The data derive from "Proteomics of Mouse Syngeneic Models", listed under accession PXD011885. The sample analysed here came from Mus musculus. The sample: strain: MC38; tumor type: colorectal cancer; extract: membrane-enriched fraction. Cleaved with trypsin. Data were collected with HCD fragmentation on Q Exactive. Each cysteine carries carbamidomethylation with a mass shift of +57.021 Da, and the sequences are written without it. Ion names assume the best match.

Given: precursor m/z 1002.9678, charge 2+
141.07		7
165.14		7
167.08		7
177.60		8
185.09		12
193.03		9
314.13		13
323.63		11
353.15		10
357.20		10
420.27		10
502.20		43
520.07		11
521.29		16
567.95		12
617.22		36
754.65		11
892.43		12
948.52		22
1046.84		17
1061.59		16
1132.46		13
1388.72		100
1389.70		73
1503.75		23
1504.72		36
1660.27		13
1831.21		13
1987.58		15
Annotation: 521.29 is y5, 948.52 is y8, 1061.59 is y9, 1388.72 is y12, 1503.75 is y13, 314.13 is b3, 502.20 is b5, 617.22 is b6, 353.15 is b4-H2O, 185.09 is a2
Putative IDs:
1. DPTGMDPDDIWQLSSSLK, fairly confident
PTMs: none
Chemical formula: C86H133N21O32S
Theoretical neutral mass: 2003.9146 Da
Bond coverage: 6 of 17
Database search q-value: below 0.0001
From protein: Signal peptidase complex subunit 2 (Spcs2, Q9CYN2)
Observed mass: 2003.921 Da
Residues the ladder does not order: D1-T3, G4-M5, P7-D9, W11-L13, S14-K18